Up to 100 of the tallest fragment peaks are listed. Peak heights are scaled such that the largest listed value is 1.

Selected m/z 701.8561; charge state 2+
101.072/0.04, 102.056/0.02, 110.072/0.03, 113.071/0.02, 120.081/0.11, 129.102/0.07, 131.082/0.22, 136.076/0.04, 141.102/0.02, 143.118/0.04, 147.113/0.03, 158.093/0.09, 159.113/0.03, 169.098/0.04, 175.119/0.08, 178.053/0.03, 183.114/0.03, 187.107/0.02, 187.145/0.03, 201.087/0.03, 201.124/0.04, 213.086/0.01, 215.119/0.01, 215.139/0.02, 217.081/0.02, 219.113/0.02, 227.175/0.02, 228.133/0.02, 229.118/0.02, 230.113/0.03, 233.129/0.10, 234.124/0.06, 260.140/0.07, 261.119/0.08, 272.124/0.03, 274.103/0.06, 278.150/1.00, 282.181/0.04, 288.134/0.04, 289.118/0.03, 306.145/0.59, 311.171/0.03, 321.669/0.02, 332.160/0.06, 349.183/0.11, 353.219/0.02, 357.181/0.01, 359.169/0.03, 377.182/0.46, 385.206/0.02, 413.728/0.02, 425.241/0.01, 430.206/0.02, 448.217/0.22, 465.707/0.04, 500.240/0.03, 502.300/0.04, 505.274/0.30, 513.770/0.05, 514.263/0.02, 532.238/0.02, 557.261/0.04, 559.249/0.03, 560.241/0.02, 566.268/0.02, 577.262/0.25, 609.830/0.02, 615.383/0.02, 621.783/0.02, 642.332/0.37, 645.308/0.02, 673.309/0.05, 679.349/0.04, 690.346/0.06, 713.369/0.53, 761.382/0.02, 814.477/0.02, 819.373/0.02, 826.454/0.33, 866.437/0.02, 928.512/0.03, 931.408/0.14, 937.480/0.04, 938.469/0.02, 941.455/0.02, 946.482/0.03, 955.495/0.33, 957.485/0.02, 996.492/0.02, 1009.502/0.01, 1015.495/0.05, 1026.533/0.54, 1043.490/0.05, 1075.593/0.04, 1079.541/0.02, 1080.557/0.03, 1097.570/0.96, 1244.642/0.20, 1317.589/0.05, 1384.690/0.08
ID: [Carbamidomethyl]-TFAAEIAHGVSSR
How sure: moderate, 70%
Other possibilities: none
Precursor neutral mass: 1401.698 Da
Fragment matches: a2 = 278.150, y11 = 1097.570, b2 = 306.145, y10 = 1026.533, y7 = 713.369, b3 = 377.182, y6 = 642.332, y9 = 955.495, y8 = 826.454, y5 = 505.274, b5 = 577.262, a1 = 131.082, b4 = 448.217, y12 = 1244.642, y3 = 349.183, imm F = 120.081, y1-NH3 = 158.093, y1 = 175.119, y3-NH3 = 332.160, b6 = 690.346, y10^2 = 513.770, y9-H2O = 937.480, VS-H2O internal = 169.098, b2-H2O = 288.134, imm H = 110.072, VS-CO internal = 159.113, b3-H2O = 359.169, b5-H2O = 559.249, AAE internal = 272.124, AE internal = 201.087, y9-NH3 = 938.469, AAEI internal = 385.206, y8^2 = 413.728, y6^2 = 321.669, imm E = 102.056, FA internal = 219.113, VS internal = 187.107, b7 = 761.382, b4-H2O = 430.206, y10-NH3 = 1009.502

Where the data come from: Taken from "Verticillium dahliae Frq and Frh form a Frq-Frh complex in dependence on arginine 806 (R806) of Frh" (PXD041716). The specimen is from Verticillium dahliae JR2. Experimental condition: strain: JR2; material: mycelium; medium: simulated xylem medium; time: 2 days; extract: GFP pull-down eluate. Protein cleavage by trypsin. The instrument was Q Exactive HF. Processing: isotope clusters collapsed and converted to charge 1; other peaks left as measured.